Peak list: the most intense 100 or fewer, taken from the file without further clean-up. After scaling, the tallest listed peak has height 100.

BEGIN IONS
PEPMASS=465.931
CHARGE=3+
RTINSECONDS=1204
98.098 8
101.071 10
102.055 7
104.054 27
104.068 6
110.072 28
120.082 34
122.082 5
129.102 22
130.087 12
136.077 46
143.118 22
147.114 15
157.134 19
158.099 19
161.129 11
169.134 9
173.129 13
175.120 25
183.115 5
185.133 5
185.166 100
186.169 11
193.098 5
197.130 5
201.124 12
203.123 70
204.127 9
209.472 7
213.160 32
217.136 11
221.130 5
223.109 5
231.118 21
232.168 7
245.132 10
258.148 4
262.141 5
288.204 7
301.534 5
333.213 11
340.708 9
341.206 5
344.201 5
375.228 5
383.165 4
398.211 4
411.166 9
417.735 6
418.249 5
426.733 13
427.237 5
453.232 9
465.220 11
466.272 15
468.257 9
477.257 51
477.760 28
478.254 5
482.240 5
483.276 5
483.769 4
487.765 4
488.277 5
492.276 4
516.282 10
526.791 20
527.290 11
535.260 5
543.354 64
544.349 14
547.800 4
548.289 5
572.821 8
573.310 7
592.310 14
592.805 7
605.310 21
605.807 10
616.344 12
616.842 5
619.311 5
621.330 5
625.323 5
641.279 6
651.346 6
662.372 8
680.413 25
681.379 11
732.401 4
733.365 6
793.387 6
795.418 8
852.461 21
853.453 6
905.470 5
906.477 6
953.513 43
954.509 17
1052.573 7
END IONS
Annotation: no assignments
Candidate: not identified

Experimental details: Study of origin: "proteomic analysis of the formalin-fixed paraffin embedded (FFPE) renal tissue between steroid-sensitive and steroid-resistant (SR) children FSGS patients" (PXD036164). This one is from Homo sapiens. Experimental condition: material: kidney biopsy, formalin-fixed paraffin-embedded; clinical group: focal segmental glomerulosclerosis (children). Digestion enzyme: trypsin. The peptide ions were fragmented by HCD; the mass spectrometer was Q Exactive HF.